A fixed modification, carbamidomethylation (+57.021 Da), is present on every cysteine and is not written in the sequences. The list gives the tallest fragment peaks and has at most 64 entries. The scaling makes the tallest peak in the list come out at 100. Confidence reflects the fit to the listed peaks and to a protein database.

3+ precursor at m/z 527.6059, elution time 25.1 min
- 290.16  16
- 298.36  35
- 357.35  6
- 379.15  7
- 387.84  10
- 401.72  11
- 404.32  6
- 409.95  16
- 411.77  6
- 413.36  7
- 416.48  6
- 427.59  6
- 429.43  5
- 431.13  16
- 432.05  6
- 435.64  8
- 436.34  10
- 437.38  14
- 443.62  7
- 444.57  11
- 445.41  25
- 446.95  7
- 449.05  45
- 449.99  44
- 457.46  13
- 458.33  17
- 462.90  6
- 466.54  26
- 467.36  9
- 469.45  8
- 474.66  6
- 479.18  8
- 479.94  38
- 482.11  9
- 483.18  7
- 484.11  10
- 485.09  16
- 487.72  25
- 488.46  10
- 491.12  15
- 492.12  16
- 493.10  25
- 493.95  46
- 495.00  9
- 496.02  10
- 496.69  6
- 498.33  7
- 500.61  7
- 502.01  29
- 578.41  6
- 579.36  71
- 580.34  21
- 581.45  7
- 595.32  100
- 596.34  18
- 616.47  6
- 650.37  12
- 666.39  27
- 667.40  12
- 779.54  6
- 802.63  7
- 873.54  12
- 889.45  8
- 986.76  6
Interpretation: MQKEITALAPSTM(diox)K
Match confidence: unlikely
Labelled peaks:
298.36,y5(2+)
401.72,b7(2+)
458.33,b8(2+)
484.11,y13(3+)
493.95,b9(2+)
498.33,y4
595.32,y5
596.34,y5 M+1
666.39,y6
667.40,y6 M+1
779.54,y7

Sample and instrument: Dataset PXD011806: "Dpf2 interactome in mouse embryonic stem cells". The sample originates from Mus musculus. Sample details: strain: E14; material: embryonic stem cells; extract: formaldehyde cross-linked FLAG affinity purification eluate, all gel bands. Enzymatic digestion was performed using trypsin. Fragmentation by CID; spectra measured on LTQ Orbitrap Velos. Fragment m/z values are accurate only to about 0.5.